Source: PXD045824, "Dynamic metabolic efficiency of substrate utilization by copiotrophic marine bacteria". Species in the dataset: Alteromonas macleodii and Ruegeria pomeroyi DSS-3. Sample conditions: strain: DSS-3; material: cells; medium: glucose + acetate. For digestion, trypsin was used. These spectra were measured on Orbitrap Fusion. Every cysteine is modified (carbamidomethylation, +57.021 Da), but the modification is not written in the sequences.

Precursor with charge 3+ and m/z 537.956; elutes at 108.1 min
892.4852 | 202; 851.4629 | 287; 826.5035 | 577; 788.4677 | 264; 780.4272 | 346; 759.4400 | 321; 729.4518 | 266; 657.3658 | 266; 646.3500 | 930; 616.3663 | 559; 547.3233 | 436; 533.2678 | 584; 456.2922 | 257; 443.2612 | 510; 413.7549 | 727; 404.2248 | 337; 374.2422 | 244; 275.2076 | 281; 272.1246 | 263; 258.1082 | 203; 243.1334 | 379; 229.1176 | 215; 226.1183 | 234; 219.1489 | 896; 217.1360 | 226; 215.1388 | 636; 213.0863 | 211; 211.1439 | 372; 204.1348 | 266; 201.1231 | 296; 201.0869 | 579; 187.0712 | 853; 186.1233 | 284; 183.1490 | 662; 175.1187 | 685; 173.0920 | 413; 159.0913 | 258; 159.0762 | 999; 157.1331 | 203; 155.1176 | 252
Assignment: LEEMAHLLQPFGVK - tentative
Measured neutral mass: 1610.846 Da
Ions assigned: 215.14 is a2 | 533.27 is b9^2 | 547.32 is y5 | 243.13 is b2 | 788.47 is y7